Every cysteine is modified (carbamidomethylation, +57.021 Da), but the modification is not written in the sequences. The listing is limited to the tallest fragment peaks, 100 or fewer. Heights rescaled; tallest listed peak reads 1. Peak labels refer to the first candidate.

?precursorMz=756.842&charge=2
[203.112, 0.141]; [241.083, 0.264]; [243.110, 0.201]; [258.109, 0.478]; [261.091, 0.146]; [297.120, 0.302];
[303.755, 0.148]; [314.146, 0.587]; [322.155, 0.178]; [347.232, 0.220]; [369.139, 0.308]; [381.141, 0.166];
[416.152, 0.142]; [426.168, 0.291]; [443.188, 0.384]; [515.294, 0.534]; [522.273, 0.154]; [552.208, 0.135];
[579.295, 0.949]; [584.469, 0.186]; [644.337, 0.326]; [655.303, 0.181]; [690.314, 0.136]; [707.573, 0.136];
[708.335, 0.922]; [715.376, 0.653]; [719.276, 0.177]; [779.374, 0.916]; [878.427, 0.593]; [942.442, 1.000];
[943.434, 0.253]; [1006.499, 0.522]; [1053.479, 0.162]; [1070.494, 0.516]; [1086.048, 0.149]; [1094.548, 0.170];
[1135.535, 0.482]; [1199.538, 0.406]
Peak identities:
y(2) +M(+15.99)R 322.16
y(3) +K(+72.02) 522.27
y(4) +G 579.30
y(5) +E 708.34
y(6) +A 779.37
y(7) +Y 942.44
y(8) +Q 1070.49
y(9) +E 1199.54
b(3) +ANQ 314.15
b(4) +E 443.19
y(4)-CH4SO 515.29
y(5)-CH4SO 644.34
y(6)-CH4SO 715.38
y(8)-CH4SO 1006.50
y(8)-NH3 1053.48
y(9)-CH4SO 1135.54
y(10)-H2O++ 655.30
b(3)-NH3 297.12
b(4)-NH3 426.17
internal-NQ 243.11
internal-QE 258.11
Sequences that fit:
1. ANQEQYAEGK(+72.02)M(+15.99)R (confidence 90%)
Elemental formula: C61H97N19O24S; Calculated mass: 1511.6675 Da; Bond coverage: 8 of 11; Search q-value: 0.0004; Species: Homo sapiens; Stretches of unproven order: A1-Q3, M11-R12

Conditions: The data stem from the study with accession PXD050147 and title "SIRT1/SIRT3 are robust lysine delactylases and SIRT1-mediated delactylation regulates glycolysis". Species of origin: Homo sapiens. Sample details: strain: HepG2; material: cells; health: hepatoblastoma; genotype: SIRT1 knockout; extract: lysine lactylation peptide enrichment (pan anti-Kla). Proteins were digested with trypsin. Fragmentation was carried out by HCD, with Q Exactive HF as the instrument.